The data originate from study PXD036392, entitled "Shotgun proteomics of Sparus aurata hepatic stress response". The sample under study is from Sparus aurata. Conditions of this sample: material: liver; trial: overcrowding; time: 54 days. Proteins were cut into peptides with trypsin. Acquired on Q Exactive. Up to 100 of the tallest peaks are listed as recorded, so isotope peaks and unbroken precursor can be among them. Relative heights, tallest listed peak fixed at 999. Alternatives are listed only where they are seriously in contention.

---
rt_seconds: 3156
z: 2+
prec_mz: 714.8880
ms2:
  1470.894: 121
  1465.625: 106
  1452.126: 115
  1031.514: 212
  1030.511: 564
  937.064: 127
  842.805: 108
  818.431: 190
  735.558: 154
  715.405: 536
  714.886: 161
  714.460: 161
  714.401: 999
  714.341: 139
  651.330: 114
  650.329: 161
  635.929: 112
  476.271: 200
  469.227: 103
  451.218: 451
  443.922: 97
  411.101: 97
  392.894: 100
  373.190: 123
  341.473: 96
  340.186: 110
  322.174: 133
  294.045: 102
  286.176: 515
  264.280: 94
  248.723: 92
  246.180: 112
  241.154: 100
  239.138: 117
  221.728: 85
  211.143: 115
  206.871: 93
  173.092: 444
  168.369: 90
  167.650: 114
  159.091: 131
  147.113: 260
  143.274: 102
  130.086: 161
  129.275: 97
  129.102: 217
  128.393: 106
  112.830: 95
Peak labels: {"1030.511": "y9+", "286.176": "b3+", "173.092": "b2+", "147.113": "y1+", "129.102": "y1-H2O+", "1031.514": "y9+ M+1", "818.431": "y7+", "714.886": "precursor++", "130.086": "y1-NH3+"}
Match: TALLPDSRLDEAK
Conf.: probable
Precursor error: -0.4 ppm; Matched intensity: 31%; From protein: Sidoreflexin (SFXN2, A0A671X6B9); Residues: 33-45; Neutral mass: 1427.761 Da; Stretches of unproven order: T1-A2, P5-D6, S7-A12